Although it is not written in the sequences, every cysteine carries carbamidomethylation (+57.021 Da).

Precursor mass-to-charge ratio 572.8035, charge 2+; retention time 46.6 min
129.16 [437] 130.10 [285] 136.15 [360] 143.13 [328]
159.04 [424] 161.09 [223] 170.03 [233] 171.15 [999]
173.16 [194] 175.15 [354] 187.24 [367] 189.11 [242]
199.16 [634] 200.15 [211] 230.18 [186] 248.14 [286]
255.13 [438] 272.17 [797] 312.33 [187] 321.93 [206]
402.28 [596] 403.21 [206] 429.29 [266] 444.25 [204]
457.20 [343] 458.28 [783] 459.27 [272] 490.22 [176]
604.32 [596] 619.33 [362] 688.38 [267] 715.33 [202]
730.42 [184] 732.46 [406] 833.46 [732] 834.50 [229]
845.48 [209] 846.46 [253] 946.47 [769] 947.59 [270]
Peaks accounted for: y1-H2O = 129.16, a2 = 272.17, y4 = 402.28, y4 M+1 = 403.21, a7 = 715.33, y8 = 730.42, y9 = 845.48
Rank 1: WIDSGALPASK
Posterior probability: 90%
Not ruled out: none
Formula: C52H81N13O16
Monoisotopic mass: 1143.5924 Da
Precursor error: +0.0 ppm
Intensity explained: 18%
Bonds covered: 3 of 10
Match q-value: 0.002
Precursor neutral mass: 1143.592 Da

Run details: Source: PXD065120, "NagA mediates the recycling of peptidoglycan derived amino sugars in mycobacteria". The specimen is from Mycolicibacterium smegmatis. Experimental condition: material: whole cells; medium: Middlebrook 7H9; time: mid-exponential phase (OD600 0.8); genotype: wild type. Digest: trypsin. Instrument used: Orbitrap Fusion. Expect fragment mass errors of up to 0.5 m/z.